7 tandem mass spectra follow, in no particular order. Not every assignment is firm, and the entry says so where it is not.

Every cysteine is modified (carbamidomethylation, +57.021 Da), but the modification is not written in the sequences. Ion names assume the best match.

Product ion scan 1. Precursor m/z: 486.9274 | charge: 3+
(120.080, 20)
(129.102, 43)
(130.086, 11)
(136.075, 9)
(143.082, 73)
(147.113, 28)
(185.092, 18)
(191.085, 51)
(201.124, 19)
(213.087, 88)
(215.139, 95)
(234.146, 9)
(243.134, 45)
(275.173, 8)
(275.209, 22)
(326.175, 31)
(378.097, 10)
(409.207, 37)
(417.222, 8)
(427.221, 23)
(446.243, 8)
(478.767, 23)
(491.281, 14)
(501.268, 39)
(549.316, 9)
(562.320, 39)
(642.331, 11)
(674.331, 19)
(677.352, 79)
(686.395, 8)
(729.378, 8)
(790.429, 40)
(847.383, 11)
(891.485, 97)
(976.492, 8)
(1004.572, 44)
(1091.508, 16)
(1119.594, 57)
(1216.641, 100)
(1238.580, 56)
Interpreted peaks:
  147.113 y(1) +K
  275.209 y(2) +K
  491.281 y(4) +SE
  562.320 y(5) +A
  677.352 y(6) +D
  790.429 y(7) +I
  891.485 y(8) +T
  446.243 y(8)(2+)
  1004.572 y(9) +I
  1119.594 y(10) +D
  1216.641 y(11) +P
  243.134 b(2) +IE
  129.102 y(1)-H2O
  130.086 y(1)-NH3
  215.139 a(2)
  185.092 PD-CO internal
  213.087 PD internal
  427.221 PDIT internal
Top hit: IEPDITIDASEKK
Certainty: 99%
Calculated monoisotopic mass: 1457.7613 Da
Taxon: Trichoplusia ni

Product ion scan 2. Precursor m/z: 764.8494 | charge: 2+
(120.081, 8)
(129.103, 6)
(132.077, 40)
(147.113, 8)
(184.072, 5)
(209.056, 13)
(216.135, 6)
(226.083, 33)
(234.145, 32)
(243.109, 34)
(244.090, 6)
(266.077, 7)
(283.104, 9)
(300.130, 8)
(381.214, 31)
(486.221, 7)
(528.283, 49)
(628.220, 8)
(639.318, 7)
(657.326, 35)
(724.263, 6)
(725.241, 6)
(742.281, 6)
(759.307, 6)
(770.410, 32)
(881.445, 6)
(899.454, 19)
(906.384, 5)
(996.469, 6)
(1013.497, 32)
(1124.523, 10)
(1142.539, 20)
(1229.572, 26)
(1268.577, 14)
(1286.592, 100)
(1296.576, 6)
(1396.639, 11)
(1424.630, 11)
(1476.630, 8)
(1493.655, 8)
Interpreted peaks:
  147.113 y(1) +K
  234.145 y(2) +S
  381.214 y(3) +F
  528.283 y(4) +F
  657.326 y(5) +E
  770.410 y(6) +L
  899.454 y(7) +E
  1013.497 y(8) +N
  1142.539 y(9) +E
  1229.572 y(10) +S
  1286.592 y(11) +G
  243.109 b(2) +NQ
  300.130 b(3) +G
  129.103 y(1)-H2O
  216.135 y(2)-H2O
  639.318 y(5)-H2O
  881.445 y(7)-H2O
  996.469 y(8)-NH3
  1124.523 y(9)-H2O
  1268.577 y(11)-H2O
  1396.639 y(12)-H2O
  226.083 b(2)-NH3
  283.104 b(3)-NH3
  486.221 ENEL internal
  120.081 Imm-F
Top hit: NQGSENELEFFSK
Certainty: 99%
Calculated monoisotopic mass: 1527.6842 Da
Taxon: Trichoplusia ni

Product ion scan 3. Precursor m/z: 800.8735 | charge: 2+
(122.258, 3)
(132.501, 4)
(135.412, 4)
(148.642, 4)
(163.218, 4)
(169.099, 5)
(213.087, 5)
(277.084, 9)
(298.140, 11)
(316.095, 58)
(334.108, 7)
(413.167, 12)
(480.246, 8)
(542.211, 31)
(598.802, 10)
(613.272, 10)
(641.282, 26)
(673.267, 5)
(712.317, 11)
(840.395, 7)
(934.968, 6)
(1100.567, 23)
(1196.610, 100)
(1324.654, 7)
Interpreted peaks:
  480.246 y(4)
  1196.610 y(10)
  598.802 y(10)(2+)
  1324.654 y(12) +GA
  277.084 b(2) +EM[+15.9949]
  334.108 b(3) +G
  213.087 b(2)-CH4SO
  316.095 b(3)-H2O
  169.099 AP internal
Top hit: EM[+15.9949]GAPFIEMVGFEK
Certainty: 90%
Calculated monoisotopic mass: 1599.7313 Da

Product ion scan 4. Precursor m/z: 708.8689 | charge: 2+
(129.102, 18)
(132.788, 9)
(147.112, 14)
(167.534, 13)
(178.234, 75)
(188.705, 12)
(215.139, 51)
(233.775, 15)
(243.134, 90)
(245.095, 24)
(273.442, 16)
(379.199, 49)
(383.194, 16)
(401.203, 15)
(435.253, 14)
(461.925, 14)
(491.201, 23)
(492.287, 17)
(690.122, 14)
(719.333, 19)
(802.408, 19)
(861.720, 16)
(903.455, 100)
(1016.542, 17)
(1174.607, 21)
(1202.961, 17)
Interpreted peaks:
  147.112 y(1) +K
  802.408 y(7)
  903.455 y(8) +T
  1016.542 y(9) +L
  1174.607 y(11) +AS
  243.134 b(2) +LE
  401.203 b(4) +AS
  129.102 y(1)-H2O
  383.194 b(4)-H2O
  215.139 a(2)
Top hit: LEASLTADNINQK
Certainty: 90%
Calculated monoisotopic mass: 1415.7256 Da
Taxon: Trichoplusia ni

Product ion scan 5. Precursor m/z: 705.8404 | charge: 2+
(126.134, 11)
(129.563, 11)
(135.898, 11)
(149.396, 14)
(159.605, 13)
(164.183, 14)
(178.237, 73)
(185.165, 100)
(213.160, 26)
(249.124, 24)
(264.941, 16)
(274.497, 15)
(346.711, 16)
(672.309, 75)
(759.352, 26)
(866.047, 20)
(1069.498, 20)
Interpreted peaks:
  672.309 y(6)
  759.352 y(7) +S
  1069.498 y(9) +FY
  213.160 b(2) +LV
  185.165 a(2)
Top hit: LVEFYSPGHSM[+15.9949]K
Certainty: 90%
Calculated monoisotopic mass: 1409.6649 Da
Taxon: Trichoplusia ni

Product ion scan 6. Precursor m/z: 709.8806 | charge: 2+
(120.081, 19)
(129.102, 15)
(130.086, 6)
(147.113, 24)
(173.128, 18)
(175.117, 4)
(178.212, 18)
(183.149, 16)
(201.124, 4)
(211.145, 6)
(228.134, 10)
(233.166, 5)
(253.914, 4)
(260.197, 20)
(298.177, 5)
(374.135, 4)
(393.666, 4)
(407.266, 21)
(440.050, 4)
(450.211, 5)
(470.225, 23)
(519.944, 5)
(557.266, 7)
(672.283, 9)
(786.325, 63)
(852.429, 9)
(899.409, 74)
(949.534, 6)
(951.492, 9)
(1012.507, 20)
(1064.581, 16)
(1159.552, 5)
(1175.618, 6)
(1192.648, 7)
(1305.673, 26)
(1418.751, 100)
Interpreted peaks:
  147.113 y(1) +K
  260.197 y(2) +L
  407.266 y(3) +F
  786.325 b(7)
  899.409 b(8) +L
  1159.552 b(10) +LF
  129.102 y(1)-H2O
  130.086 y(1)-NH3
  1418.751 parent
  173.128 SL-CO internal
  201.124 SL internal
  298.177 PSL internal
  120.081 Imm-F
Top hit: NEQETPSLLFLK
Certainty: 75%
Competing matches: DLPTLKDNDFIK, 10%; something else, 15%

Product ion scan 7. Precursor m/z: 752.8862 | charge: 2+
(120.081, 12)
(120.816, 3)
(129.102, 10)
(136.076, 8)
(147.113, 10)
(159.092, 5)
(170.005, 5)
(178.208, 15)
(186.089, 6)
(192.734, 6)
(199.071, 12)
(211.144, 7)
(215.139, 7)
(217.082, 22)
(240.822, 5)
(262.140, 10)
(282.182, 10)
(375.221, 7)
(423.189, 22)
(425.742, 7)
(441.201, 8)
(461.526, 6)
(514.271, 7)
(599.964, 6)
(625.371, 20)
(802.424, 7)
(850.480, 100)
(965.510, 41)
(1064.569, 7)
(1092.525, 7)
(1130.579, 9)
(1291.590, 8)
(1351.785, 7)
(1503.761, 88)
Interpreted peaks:
  147.113 y(1) +K
  262.140 y(2) +D
  375.221 y(3) +L
  625.371 y(5) +HL
  850.480 y(7) +PQ
  425.742 y(7)(2+)
  965.510 y(8) +D
  1064.569 y(9) +V
  441.201 b(4)
  129.102 y(1)-H2O
  423.189 b(4)-H2O
  199.071 SE-H2O internal
  217.082 SE internal
Top hit: [-17.0265]-QLSEVDPQHLLDK
Certainty: 99%
Calculated monoisotopic mass: 1503.7569 Da
Taxon: Trichoplusia ni

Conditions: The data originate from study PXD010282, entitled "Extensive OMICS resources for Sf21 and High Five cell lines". The study covers Spodoptera frugiperda and Trichoplusia ni. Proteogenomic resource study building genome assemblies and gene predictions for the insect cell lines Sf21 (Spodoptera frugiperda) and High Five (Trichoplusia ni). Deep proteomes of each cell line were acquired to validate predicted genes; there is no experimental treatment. Protease for the digest: trypsin. Processing: isotope clusters collapsed and converted to charge 1; other peaks left as measured.